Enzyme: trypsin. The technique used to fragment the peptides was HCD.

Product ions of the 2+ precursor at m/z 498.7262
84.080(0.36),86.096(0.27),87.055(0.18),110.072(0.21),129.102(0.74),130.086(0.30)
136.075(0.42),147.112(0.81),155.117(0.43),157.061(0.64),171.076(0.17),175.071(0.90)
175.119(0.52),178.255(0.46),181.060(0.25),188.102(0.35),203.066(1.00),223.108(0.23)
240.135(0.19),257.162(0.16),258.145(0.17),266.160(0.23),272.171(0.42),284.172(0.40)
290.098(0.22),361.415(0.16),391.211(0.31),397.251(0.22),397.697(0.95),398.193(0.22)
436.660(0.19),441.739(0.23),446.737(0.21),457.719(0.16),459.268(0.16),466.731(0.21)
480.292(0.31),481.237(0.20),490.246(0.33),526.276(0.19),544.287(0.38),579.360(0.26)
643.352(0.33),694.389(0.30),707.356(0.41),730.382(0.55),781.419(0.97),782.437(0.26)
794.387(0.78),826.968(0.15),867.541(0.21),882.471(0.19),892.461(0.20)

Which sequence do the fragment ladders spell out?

Precursor m/z 498.7262 at 2+ works out to 995.438 Da neutral mass.

y ladder, read from the C-terminal end, beginning with water plus a proton (19.018):
y1 147.112: +128.094 = K
y2 284.172: +137.060 = H
y3 397.251: +113.079 = L/I
y4 544.287: +147.036 = M(+15.99)
y5 707.356: +163.069 = Y
y6 794.387: +87.031 = S
Final y -> MH+: 202.06 = a gap consistent with A + M, or C + V, or D + S

b series (read from the N-terminus; start 1.007, a proton):
b2 203.066: +202.059 = a gap consistent with A + M, or C + V, or D + S
b3 290.098: +87.032 = S

What the steps support is [202.059 Da]SYM(ox)LHK; they leave the rest open. Any L could be I.

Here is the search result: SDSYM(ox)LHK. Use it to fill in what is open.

- SD: calculated 202.059, observed 202.059
The whole peptide comes to 995.438 Da, against 995.438 measured.

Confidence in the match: 99%
Fragment assignments: 84.080: K-NH3 immonium, 86.096: L/I immonium, 110.072: H immonium, 129.102: y_1-H2O, 130.086: y_1-NH3, 136.075: Y immonium, 147.112: y_1, 175.071: a_2, 203.066: b_2, 266.160: y_2-H2O, 284.172: y_2, 290.098: b_3, 397.251: y_3, 397.697: y_6++, 480.292: y_4-CH4SO, 544.287: y_4, 643.352: y_5-CH4SO, 707.356: y_5, 794.387: y_6
Apparently also in the isolation window: NTSDLYKR (2+), giving 175.119: y_1, 579.360: y_4, 694.389: y_5, 781.419: y_6, 882.471: y_7